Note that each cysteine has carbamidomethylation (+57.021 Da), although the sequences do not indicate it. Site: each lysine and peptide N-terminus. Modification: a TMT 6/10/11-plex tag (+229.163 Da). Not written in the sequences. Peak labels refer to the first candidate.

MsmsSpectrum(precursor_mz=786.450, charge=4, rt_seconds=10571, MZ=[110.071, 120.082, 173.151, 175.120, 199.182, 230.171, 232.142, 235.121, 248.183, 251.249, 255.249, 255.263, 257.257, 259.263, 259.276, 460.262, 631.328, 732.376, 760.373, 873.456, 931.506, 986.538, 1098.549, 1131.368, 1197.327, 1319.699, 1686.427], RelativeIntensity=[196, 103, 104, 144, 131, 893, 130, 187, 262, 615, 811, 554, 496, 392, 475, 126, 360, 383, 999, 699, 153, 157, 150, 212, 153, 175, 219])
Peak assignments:
b5+ 760.37
intact tag 230.17
b6+ 873.46
a5+ 732.38
b4+ 631.33
b7+ 986.54
y8+ 931.51
y1+ 175.12
y2+ 232.14
b2+ 460.26
Rank 1: TENGELIATGNLLLKGEQMVVIEGR
Confidence: 0.90
Modifications: only the fixed ones
Chemical formula: C131[13C]8H238N34[15N]2O43S
Monoisotopic mass: 3141.7473 Da
Share of listed intensity explained: 44%
Bond coverage: 8 of 24

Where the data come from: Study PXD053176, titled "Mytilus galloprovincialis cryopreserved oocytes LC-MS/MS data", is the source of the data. The sample was obtained from Mytilus galloprovincialis. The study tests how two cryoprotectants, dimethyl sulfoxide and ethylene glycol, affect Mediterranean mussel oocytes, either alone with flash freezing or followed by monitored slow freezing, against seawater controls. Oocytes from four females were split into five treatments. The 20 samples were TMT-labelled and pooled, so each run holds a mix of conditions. Sample conditions: material: oocytes; multiplexed conditions: seawater control, DMSO 1.5 M, ethylene glycol 1.5 M, each cryoprotectant with flash freezing or monitored slow freezing; fraction: 8. Protein cleavage by trypsin. Run on LTQ Orbitrap Elite.